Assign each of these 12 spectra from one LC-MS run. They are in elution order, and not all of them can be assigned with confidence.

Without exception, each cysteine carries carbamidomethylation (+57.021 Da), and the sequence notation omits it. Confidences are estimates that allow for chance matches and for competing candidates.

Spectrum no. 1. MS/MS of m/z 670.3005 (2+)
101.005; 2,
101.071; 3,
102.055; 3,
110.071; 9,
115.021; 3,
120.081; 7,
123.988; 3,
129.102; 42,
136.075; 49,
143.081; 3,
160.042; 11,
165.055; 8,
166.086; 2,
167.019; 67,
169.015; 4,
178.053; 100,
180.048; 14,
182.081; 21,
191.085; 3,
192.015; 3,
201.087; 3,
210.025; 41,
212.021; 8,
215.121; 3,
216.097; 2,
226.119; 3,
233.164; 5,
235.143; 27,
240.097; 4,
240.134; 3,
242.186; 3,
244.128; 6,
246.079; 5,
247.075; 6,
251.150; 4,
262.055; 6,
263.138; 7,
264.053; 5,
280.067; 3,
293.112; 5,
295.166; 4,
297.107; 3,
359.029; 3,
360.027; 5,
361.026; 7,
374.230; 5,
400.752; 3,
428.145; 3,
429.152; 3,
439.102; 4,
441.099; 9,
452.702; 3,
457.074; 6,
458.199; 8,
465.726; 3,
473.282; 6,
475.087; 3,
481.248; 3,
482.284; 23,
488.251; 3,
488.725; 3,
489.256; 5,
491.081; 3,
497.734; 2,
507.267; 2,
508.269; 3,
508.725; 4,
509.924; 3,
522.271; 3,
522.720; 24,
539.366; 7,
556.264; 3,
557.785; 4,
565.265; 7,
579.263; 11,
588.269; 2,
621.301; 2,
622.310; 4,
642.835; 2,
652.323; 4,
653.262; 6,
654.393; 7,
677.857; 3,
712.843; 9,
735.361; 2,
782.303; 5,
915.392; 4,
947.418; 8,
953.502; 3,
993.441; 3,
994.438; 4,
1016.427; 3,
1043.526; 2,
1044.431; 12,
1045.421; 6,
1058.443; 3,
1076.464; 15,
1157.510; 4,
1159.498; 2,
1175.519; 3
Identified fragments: 182.081 = y1 +Y | 295.166 = y2 +L | 947.418 = y7 | 1076.464 = y8 +E | 1175.519 = y9 +V | 588.269 = y9++ | 263.138 = b2 +YV | 915.392 = b7 | 458.199 = b7++ | 1044.431 = b8 +E | 522.720 = b8++ | 1157.510 = b9 +L | 579.263 = b9++ | 1058.443 = y8-H2O | 235.143 = a2 | 102.055 = Imm-E | 110.071 = Imm-H | 136.075 = Imm-Y
Ranking: {"YVEHRDDELY with an M+1 precursor": "99%"}

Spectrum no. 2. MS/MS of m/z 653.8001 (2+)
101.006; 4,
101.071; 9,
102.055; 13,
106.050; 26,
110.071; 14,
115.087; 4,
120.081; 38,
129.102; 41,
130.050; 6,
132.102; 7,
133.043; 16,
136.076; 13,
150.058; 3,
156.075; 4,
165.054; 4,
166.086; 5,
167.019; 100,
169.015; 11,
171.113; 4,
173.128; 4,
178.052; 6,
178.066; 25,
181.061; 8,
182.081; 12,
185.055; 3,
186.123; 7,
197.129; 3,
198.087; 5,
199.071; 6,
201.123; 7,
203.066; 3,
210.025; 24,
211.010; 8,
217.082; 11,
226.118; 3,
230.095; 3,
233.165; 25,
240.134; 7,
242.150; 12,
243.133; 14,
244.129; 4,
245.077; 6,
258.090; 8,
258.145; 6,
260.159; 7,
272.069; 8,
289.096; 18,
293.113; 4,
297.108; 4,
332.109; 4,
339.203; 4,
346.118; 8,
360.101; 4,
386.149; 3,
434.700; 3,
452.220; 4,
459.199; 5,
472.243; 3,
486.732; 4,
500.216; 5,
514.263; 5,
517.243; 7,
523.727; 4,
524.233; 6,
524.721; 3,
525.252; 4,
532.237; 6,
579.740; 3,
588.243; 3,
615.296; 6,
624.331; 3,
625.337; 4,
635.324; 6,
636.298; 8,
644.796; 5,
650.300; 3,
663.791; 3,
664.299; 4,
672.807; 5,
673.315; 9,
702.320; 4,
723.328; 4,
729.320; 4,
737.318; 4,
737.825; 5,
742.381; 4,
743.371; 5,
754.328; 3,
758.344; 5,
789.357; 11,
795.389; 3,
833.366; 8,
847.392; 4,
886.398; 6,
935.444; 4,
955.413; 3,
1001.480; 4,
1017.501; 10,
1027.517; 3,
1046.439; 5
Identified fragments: 132.102 = y1 +L | 260.159 = y2 +Q | 517.243 = y4 +PC | 847.392 = y7 +KDS | 1017.501 = y9 +GL | 289.096 = b2 +CQ | 346.118 = b3 +G | 459.199 = b4 +L | 702.320 = b6 +KD | 789.357 = b7 +S | 886.398 = b8 +P | 1046.439 = b9 +C | 523.727 = b9++ | 242.150 = y2-H2O | 243.133 = y2-NH3 | 500.216 = y4-NH3 | 272.069 = b2-NH3 | 434.700 = b8-H2O++ | 133.043 = a1 | 644.796 = parent-NH3++ | 101.071 = Imm-Q | 524.233 = b9++ isotope
Ranking: {"CQGLKDSPCQL with an M+1 precursor": "99%"}

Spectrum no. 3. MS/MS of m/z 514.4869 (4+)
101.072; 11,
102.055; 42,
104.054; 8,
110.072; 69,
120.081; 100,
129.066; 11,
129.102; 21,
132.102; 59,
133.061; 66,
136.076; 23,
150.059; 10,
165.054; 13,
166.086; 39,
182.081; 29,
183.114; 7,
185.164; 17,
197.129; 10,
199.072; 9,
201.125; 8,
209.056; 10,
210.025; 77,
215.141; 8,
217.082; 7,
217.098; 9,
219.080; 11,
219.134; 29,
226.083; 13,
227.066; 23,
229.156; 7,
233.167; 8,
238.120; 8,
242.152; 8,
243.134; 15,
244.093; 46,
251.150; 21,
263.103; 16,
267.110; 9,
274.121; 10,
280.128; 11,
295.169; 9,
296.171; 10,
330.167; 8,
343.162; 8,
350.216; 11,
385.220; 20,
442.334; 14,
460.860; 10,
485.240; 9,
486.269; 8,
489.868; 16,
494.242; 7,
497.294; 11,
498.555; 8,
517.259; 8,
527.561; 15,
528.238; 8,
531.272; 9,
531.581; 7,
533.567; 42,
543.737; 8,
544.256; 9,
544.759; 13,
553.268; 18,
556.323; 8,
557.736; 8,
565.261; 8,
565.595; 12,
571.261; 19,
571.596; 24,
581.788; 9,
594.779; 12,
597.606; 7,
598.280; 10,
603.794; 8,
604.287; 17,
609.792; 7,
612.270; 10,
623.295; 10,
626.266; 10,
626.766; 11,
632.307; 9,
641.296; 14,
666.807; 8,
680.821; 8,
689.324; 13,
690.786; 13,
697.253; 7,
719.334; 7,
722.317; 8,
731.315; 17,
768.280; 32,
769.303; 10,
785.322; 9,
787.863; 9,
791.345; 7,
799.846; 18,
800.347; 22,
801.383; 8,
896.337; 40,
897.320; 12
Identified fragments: 132.102 = y1 +L | 219.134 = y2 +S | 485.240 = y4 +HE | 494.242 = y8++ | 544.759 = y9++ +T | 731.315 = y12++ +EDE | 799.846 = y13++ +H | 533.567 = y13+++ | 571.261 = y14+++ +L | 604.287 = y15+++ +V | 244.093 = b2 +DQ | 343.162 = b3 +V | 201.125 = y2-H2O | 330.167 = y3-H2O | 722.317 = y12-H2O++ | 226.083 = b2-H2O | 227.066 = b2-NH3 | 350.216 = int VLH | 101.072 = Imm-Q | 102.055 = Imm-E | 104.054 = Imm-M | 110.072 = Imm-H | 571.596 = y14+++ isotope | 800.347 = y13++ isotope
Ranking: {"DQVLHEDETTNRMHESL with an M+1 precursor": "99%"}

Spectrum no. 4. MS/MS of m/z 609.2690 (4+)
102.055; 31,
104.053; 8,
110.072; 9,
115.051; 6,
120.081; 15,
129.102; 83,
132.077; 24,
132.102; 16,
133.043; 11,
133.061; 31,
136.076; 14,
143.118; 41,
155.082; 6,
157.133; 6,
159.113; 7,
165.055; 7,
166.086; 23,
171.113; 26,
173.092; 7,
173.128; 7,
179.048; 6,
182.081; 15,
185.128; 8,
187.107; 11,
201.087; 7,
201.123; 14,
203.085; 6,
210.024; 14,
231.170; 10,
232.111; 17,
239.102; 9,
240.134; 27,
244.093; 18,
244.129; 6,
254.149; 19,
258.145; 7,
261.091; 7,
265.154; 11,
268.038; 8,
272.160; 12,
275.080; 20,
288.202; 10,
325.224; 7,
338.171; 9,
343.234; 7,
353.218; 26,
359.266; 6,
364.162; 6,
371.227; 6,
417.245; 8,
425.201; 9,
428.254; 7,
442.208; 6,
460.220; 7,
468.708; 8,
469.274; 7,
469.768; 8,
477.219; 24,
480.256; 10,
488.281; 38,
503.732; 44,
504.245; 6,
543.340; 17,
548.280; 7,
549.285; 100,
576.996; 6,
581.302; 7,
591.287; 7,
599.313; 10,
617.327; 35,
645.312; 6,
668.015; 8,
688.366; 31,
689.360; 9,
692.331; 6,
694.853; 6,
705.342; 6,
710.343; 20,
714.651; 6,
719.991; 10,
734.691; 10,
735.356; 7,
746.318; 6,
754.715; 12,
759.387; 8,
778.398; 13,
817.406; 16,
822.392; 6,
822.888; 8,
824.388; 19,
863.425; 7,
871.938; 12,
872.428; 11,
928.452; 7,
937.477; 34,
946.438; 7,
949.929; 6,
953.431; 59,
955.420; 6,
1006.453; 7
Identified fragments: 132.102 = y1 +L | 288.202 = y2 +R | 417.245 = y3 +E | 488.281 = y4 +A | 617.327 = y5 +E | 688.366 = y6 +A | 817.406 = y7 +E | 946.438 = y8 +E | 694.853 = y13++ | 949.929 = y17++ | 719.991 = y19+++ +CV | 275.080 = b2 +NC | 599.313 = y5-H2O | 102.055 = Imm-E | 110.072 = Imm-H | 133.043 = Imm-C(cam)
Ranking: {"NCCVDEEHGKGSLEEAEAERL with an M+2 precursor": "99%"}

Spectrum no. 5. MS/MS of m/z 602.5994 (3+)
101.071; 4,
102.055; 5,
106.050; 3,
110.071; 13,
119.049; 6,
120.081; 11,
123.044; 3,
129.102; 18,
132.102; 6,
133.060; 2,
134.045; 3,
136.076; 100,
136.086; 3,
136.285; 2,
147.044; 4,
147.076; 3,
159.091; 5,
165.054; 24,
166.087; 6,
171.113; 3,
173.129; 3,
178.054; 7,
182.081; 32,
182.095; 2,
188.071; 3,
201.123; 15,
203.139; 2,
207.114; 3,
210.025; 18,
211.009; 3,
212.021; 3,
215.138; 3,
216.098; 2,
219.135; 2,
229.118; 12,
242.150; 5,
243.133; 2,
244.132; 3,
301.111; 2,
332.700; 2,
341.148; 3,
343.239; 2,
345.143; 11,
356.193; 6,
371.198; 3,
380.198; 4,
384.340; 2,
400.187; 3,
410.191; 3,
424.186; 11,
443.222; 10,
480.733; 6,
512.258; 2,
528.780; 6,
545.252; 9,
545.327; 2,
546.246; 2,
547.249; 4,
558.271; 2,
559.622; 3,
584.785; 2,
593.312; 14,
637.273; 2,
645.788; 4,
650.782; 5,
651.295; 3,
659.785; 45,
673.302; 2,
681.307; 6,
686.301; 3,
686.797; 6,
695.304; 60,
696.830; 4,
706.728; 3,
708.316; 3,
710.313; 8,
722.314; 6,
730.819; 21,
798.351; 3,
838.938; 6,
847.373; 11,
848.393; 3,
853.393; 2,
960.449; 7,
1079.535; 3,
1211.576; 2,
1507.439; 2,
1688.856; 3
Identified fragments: 182.081 = y1 +Y | 345.143 = y2 +Y | 166.087 = b3++ +SRS | 547.249 = b5 +SE | 710.313 = b6 +Y | 847.373 = b7 +H | 424.186 = b7++ | 960.449 = b8 +L | 480.733 = b8++ | 545.252 = b9++ +E | 659.785 = b11++ +DN | 695.304 = b12++ +A | 730.819 = b13++ +A | 400.187 = b4-H2O | 650.782 = b11-H2O++ | 686.301 = b12-H2O++ | 686.797 = b12-NH3++ | 722.314 = b13-NH3++ | 215.138 = int LE-CO | 243.133 = int LE | 301.111 = int DNA | 102.055 = Imm-E | 110.071 = Imm-H | 136.076 = Imm-Y
Ranking: {"SRSSEYHLEDNAAYY with an M+1 precursor": "99%"}

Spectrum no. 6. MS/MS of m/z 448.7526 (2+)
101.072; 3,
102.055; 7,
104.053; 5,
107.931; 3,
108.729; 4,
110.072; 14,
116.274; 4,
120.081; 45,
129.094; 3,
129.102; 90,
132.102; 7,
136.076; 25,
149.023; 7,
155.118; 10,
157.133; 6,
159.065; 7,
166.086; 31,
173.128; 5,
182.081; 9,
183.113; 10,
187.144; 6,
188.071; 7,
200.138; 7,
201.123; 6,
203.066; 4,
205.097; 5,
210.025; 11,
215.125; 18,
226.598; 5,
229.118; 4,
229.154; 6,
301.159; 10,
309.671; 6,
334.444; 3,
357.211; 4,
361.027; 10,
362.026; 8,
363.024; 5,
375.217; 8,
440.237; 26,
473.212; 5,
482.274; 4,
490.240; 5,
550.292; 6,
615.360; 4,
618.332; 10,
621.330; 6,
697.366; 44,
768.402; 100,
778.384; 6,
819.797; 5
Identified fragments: 166.086 = y1 +F | 550.292 = y4 +RDL | 697.366 = y5 +F | 768.402 = y6 +A | 200.138 = b2 +KA | 618.332 = b5 +FRD | 309.671 = b5++ | 183.113 = b2-NH3 | 301.159 = b5-NH3++ | 357.211 = b6-H2O++ | 440.237 = parent-NH3++ | 201.123 = int DL-CO | 229.118 = int DL | 490.240 = int AFRD | 120.081 = Imm-F
Ranking: {"KAFRDLF": "80%", "KADRFLF": "20%"}
More than one peptide fits the precursor and some of the fragments.

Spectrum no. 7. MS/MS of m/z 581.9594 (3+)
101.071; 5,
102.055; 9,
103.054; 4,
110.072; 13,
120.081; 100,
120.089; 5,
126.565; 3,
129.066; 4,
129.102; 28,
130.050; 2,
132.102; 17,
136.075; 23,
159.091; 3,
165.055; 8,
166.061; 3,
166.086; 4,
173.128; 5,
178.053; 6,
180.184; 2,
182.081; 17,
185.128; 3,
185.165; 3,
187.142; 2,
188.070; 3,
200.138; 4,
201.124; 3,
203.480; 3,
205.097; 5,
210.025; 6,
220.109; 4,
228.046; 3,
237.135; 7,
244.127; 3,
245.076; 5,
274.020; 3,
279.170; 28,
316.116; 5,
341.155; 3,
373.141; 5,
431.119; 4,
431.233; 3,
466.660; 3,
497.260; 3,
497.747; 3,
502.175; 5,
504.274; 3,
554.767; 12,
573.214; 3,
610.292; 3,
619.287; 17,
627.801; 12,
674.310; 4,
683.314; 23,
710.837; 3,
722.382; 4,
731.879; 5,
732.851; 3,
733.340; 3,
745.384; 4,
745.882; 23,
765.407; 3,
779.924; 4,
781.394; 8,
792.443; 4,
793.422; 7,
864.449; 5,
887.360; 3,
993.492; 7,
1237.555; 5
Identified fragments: 132.102 = y1 +L | 279.170 = y2 +F | 237.135 = b2 +VH | 722.382 = b6 | 793.422 = b7 +A | 864.449 = b8 +A | 993.492 = b9 +E | 554.767 = b10++ +D | 1237.555 = b11 +E | 619.287 = b11++ | 683.314 = b12++ +Q | 732.851 = b13++ +V | 733.340 = y6-NH3 | 674.310 = b12-H2O++ | 185.128 = int LA | 244.127 = int DK | 245.076 = int ED | 316.116 = int AED | 502.175 = int EDEQ | 101.071 = Imm-Q | 102.055 = Imm-E | 110.072 = Imm-H | 120.081 = Imm-F
Ranking: {"VHDKELAAEDEQVFL with an M+1 precursor": "99%"}

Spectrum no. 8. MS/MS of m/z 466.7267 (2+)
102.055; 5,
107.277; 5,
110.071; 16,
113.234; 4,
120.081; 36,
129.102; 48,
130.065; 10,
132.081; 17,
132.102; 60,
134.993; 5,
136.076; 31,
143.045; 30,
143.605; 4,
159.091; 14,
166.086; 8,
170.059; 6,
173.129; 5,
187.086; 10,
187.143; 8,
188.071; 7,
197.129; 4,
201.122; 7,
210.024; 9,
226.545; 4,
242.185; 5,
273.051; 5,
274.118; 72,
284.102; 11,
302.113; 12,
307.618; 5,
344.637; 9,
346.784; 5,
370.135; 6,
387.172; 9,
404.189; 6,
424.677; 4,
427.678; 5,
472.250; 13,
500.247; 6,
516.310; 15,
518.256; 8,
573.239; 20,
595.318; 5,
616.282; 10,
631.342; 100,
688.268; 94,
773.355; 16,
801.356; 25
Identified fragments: 132.102 = y1 +L | 516.310 = y4 +RDL | 631.342 = y5 +D | 302.113 = b2 +DW | 573.239 = b4 +DR | 688.268 = b5 +D | 344.637 = b5++ | 801.356 = b6 +L | 284.102 = b2-H2O | 274.118 = a2 | 773.355 = a6 | 500.247 = int DRDL | 159.091 = Imm-W
Ranking: {"DWDRDLL": "99%"}

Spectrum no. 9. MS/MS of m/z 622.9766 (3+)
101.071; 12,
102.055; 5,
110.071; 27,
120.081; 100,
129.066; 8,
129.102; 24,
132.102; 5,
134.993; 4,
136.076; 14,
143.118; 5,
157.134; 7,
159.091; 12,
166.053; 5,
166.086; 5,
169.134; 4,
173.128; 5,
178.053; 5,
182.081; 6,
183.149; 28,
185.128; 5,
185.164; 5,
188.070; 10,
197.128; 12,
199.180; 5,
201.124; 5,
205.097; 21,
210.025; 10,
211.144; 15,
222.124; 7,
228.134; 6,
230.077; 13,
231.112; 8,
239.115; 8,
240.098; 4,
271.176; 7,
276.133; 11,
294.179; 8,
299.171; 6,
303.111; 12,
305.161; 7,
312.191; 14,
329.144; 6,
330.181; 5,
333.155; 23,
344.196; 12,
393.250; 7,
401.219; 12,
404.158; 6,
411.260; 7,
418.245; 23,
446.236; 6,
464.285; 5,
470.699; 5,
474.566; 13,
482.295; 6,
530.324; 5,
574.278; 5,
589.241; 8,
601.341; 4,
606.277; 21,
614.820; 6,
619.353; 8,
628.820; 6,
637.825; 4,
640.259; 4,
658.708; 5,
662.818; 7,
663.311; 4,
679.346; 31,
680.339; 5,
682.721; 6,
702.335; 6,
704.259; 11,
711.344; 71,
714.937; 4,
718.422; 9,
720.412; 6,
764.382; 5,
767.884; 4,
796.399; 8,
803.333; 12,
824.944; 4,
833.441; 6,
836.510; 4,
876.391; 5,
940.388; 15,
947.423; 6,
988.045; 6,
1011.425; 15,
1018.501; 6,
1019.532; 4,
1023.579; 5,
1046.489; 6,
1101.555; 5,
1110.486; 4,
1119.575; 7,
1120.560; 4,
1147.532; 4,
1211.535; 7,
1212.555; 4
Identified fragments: 166.053 = y1 +M(ox) | 303.111 = y2 +H | 404.158 = y3 +T | 589.241 = y5 +GQ | 704.259 = y6 +D | 803.333 = y7 +V | 940.388 = y8 +H | 470.699 = y8++ | 1011.425 = y9 +A | 1110.486 = y10 +V | 1211.535 = y11 +T | 606.277 = y11++ | 662.818 = y12++ +I | 711.344 = y13++ +P | 767.884 = y14++ +L | 796.399 = y15++ +G | 129.066 = b2 +GA | 276.133 = b3 +F | 333.155 = b4 +G | 446.236 = b5 +L | 102.055 = y1-CH4SO | 239.115 = y2-CH4SO | 876.391 = y8-CH4SO | 574.278 = y11-CH4SO++ | 679.346 = y13-CH4SO++ | 702.335 = y13-H2O++ | 101.071 = a2 | 305.161 = a4 | 418.245 = a5 | 173.128 = int TV-CO | 183.149 = int LP-CO | 201.124 = int TV | 205.097 = int FG | 211.144 = int LP | 294.179 = int PIT-H2O | 312.191 = int PIT | 411.260 = int PITV | 482.295 = int PITVA | 619.353 = int PITVAH | 110.071 = Imm-H | 120.081 = Imm-F
Ranking: {"GAFGLPITVAHVDGQTHM(ox)": "98%"}

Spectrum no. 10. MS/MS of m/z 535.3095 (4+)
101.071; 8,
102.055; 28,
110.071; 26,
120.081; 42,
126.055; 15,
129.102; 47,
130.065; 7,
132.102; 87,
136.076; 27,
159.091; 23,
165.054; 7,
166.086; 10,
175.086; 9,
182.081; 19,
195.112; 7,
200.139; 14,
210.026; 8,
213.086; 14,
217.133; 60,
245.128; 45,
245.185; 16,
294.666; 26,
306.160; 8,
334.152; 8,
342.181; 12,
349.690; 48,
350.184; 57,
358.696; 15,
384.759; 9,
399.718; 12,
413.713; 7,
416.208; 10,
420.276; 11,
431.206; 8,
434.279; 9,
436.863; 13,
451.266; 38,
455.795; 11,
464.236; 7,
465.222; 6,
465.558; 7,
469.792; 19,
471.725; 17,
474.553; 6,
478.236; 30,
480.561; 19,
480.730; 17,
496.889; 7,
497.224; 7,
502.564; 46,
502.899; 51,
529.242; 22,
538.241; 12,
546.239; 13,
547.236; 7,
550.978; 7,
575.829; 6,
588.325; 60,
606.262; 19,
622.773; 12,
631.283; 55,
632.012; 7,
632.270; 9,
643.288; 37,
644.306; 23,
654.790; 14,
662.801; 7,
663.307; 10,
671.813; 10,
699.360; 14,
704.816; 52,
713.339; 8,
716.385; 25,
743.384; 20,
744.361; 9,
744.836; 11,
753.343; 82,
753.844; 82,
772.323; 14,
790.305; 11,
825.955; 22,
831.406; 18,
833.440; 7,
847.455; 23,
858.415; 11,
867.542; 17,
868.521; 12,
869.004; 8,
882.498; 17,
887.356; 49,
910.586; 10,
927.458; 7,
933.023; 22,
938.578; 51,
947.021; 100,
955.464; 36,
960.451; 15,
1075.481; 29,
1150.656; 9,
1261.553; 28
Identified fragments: 132.102 = y1 +L | 245.185 = y2 +I | 200.139 = b2 +AK | 867.542 = b8 | 434.279 = b8++ | 938.578 = b9 +A | 469.792 = b9++ | 1150.656 = b11 +PD | 575.829 = b11++ | 825.955 = b16++ | 550.978 = b16+++ | 882.498 = b17++ +I | 947.021 = b18++ +E | 910.586 = a9 | 102.055 = Imm-E
Ranking: {"AKLVREVAAPDVGRMGIEIL with an M+1 precursor": "90%"}

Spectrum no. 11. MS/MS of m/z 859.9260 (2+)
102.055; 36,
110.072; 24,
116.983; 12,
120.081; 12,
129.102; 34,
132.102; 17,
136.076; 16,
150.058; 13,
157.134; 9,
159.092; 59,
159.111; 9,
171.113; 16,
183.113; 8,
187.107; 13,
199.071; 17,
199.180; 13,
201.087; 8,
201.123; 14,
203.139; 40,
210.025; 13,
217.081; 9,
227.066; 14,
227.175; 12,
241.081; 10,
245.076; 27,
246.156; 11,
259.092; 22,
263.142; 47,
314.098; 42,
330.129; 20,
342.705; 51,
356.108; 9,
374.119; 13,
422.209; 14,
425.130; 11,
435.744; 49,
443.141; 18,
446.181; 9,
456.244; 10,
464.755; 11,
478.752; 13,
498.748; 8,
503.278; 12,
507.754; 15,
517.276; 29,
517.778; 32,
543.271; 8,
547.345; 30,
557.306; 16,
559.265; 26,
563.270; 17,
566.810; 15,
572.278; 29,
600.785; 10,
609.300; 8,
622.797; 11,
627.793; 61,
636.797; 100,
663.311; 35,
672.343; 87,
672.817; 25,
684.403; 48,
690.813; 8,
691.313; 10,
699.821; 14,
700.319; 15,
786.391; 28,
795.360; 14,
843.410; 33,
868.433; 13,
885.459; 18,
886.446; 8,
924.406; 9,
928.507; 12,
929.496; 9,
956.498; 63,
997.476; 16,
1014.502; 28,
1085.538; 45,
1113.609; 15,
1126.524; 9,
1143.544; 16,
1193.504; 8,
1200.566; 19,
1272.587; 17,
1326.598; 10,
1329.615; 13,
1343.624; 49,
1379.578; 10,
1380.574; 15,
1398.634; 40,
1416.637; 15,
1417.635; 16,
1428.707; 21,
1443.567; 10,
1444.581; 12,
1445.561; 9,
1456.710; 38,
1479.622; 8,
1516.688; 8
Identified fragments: 132.102 = y1 +L | 203.139 = y2 +A | 446.181 = b3 +RCE | 559.265 = b4 +L | 672.343 = b5 +I | 786.391 = b6 +N | 843.410 = b7 +G | 422.209 = b7++ | 956.498 = b8 +I | 478.752 = b8++ | 1085.538 = b9 +E | 543.271 = b9++ | 1200.566 = b10 +D | 600.785 = b10++ | 1329.615 = b11 +E | 1416.637 = b12 +S | 1398.634 = b12-H2O | 699.821 = b12-H2O++ | 928.507 = a8 | 356.108 = int EDE-H2O | 374.119 = int EDE | 102.055 = Imm-E | 700.319 = b12-H2O++ isotope | 1417.635 = b12 isotope
Ranking: {"RCELINGIEDESVAL with an M+1 precursor": "99%"}

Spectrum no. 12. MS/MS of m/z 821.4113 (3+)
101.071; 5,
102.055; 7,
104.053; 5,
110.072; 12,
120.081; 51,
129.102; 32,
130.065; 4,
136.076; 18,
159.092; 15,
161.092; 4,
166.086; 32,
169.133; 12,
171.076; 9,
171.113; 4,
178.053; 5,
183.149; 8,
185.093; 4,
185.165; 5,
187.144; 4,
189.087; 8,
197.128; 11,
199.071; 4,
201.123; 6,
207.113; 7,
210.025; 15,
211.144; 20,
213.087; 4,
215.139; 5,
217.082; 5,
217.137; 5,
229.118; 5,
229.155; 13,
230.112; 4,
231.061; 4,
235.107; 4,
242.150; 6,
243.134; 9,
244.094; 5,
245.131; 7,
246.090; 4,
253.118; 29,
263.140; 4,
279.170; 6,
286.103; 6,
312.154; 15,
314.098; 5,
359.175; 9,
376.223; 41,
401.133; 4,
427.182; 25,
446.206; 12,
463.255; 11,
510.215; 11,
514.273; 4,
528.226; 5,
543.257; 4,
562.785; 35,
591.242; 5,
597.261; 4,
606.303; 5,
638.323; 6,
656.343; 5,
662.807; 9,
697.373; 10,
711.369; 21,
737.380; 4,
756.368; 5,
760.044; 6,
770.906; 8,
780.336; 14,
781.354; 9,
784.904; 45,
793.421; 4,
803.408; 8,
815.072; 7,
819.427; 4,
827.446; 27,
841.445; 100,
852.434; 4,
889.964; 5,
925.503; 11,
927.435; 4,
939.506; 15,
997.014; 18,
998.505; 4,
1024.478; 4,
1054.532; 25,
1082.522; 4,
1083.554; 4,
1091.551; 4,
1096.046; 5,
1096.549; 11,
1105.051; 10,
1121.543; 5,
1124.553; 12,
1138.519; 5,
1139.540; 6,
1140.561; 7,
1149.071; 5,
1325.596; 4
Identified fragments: 166.086 = y1 +F | 253.118 = y2 +S | 780.336 = y7 | 1124.553 = b9 | 562.785 = b9++ | 606.303 = b10++ +S | 711.369 = b12++ +PI | 784.904 = b13++ +F | 841.445 = b14++ +L | 889.964 = b15++ +P | 939.506 = b16++ +V | 997.014 = b17++ +D | 1054.532 = b18++ +D | 1105.051 = b19++ +T | 235.107 = y2-H2O | 1096.046 = b19-H2O++ | 1096.549 = b19-NH3++ | 815.072 = parent-H2O+++ | 161.092 = int TS-CO | 169.133 = int PV-CO | 171.076 = int TS-H2O | 183.149 = int PI-CO | 185.093 = int SP | 189.087 = int TS | 197.128 = int PV | 199.071 = int DT-H2O | 211.144 = int PI | 217.082 = int DT | 231.061 = int DD | 244.094 = int QD | 312.154 = int PVD | 427.182 = int PVDD | 528.226 = int PVDDT | 101.071 = Imm-Q | 120.081 = Imm-F
Ranking: {"LCRRPTPQDSPIFLPVDDTSF with an M+1 precursor": "99%"}

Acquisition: Species of origin: Homo sapiens. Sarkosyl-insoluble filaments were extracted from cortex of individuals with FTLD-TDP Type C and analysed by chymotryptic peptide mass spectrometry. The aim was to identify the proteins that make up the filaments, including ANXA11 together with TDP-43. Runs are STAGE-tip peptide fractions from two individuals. The sample: material: prefrontal cortex, sarkosyl-insoluble filament extract; clinical group: FTLD-TDP type C; extract: sarkosyl-insoluble, chymotrypsin digest; fraction: 1. The sample was digested using chymotrypsin. Acquisition: HCD on Q Exactive Plus.